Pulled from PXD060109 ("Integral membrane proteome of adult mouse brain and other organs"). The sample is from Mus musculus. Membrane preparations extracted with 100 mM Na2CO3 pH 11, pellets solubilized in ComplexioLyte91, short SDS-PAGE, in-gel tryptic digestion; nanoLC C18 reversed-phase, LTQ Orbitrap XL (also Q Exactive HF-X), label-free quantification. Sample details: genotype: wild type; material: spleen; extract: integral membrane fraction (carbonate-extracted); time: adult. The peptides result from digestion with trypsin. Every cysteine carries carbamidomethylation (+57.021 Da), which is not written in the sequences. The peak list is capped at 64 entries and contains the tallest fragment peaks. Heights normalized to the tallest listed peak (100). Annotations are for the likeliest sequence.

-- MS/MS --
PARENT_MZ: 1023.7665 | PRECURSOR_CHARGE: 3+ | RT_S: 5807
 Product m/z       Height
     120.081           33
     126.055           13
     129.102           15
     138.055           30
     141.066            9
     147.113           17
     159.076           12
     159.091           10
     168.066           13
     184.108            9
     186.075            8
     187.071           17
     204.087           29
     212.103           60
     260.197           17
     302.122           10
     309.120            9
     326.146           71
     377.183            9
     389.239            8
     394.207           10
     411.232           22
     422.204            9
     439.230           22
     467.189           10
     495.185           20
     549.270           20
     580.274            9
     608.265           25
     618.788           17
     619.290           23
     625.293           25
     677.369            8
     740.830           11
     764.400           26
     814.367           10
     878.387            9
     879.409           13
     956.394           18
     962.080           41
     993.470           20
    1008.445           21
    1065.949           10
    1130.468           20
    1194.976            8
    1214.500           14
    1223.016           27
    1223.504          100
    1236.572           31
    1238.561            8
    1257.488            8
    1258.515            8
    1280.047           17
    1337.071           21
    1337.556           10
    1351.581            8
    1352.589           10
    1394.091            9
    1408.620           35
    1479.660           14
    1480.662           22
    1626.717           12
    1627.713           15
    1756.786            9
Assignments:
120.08,Imm-F
129.10,y1-H2O
147.11,y1
159.08,a2
159.09,Imm-W
187.07,b2
260.20,y2
326.15,internal-PNN
389.24,y3
439.23,internal-PNNI
495.19,b5-NH3
549.27,y4
608.27,b6-NH3
618.79,y10++
619.29,y10++ M+1
625.29,b6
677.37,y5
764.40,y6
878.39,y15++
993.47,y8
1214.50,y21-NH3++
1223.02,y21++
1236.57,y10
1351.58,y11
1352.59,y11 M+1
1408.62,y12
1479.66,y13
1480.66,y13 M+1
1626.72,y14
1627.71,y14 M+1
What it could be:
#1 GEPNNIGEEDCVEFAGDGWNDSKCELK (firm, 99%)
Modifications: only the fixed ones
Elemental formula: C127H189N35O50S2
Precursor mass error: +0.4 ppm
Explained intensity: 50%
Cleavages seen: 15 of 26
Protein's organism: Mus musculus
Residues whose order the peaks leave open: G1-E2, P3-I6, G7-V12, G18-W19, N20-D21